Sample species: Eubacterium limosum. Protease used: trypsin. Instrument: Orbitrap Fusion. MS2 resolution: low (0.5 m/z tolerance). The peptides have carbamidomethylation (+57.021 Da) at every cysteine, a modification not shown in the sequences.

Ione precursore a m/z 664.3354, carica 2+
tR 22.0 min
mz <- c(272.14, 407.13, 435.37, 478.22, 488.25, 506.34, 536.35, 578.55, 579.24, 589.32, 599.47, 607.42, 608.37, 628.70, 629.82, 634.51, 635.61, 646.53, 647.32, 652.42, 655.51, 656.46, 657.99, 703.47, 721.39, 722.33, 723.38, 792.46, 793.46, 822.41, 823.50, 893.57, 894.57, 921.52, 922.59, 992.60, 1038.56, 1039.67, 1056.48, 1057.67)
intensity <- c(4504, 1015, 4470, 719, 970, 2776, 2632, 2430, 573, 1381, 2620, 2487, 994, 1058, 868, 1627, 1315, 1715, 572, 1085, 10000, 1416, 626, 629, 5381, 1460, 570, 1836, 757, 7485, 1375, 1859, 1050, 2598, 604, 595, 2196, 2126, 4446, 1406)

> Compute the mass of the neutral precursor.
By the relation M = (m/z − 1.00728) × 2, M is 1326.656 Da.

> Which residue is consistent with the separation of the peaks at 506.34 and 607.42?
Observed 101.08, residue mass 101.05, matched to threonine (T).

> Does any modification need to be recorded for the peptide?
No, nothing to report.

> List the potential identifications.
ATYAVTGQTYPR 0.99

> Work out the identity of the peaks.
272.14,y2
407.13,b4
435.37,y3
478.22,a5
488.25,b5-H2O
506.34,b5
536.35,y4
578.55,y10 2+
579.24,a6
589.32,b6-H2O
607.42,b6
608.37,b6 M+1
646.53,b7-H2O or y5-H2O
655.51,precursor-H2O 2+
703.47,y6-H2O
721.39,y6
722.33,y6 M+1
792.46,b8
793.46,b8 M+1
822.41,y7
823.50,y7 M+1
893.57,b9
894.57,b9 M+1
921.52,y8
922.59,y8 M+1
992.60,y9
1038.56,b10-H2O
1056.48,b10
1057.67,b10 M+1

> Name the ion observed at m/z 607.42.
m/z 607.42 represents b6, namely the first 6 residues (ATYAVT), charge 1+.

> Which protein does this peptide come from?
Adenylosuccinate lyase (purB, A0AAC9QVI5), residues 226 to 237.

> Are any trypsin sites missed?
No missed sites.